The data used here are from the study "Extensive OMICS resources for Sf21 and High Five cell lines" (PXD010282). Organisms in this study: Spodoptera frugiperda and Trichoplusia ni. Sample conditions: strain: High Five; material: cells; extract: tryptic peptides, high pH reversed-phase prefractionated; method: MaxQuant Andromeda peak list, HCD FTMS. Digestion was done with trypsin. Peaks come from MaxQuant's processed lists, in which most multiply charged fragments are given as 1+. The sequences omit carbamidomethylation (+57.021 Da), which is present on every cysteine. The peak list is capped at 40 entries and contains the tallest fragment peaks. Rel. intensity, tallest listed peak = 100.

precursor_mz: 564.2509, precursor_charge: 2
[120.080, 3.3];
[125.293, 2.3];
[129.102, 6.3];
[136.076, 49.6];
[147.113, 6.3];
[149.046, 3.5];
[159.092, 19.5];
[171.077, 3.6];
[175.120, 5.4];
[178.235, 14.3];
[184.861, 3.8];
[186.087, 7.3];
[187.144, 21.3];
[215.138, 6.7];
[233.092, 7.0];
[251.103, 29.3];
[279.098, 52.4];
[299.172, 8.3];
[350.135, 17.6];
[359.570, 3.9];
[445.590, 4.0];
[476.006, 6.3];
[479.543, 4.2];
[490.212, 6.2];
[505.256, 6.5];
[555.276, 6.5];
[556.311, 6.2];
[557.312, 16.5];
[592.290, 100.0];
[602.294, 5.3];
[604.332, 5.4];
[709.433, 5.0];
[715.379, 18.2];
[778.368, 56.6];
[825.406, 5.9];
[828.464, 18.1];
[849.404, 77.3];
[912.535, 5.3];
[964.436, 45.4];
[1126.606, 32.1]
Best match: YDAWSQMAR [firm, 99%]
Elemental formula: C49H70N14O15S; Monoisotopic mass: 1126.4866 Da; Bond coverage: 6 of 8; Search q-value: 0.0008; Protein match: Uncharacterized protein LOC113506573 (LOC113506573, A0A7E5WYE2); Order not fixed by the main ion series: Q6-A8
Marked peaks: 592.290 y5, 849.404 y7, 778.368 y6, 279.098 b2, 136.076 immonium Y, 964.436 y8, 251.103 a2, 159.092 immonium W, 350.135 b3, 505.256 y4, 175.120 y1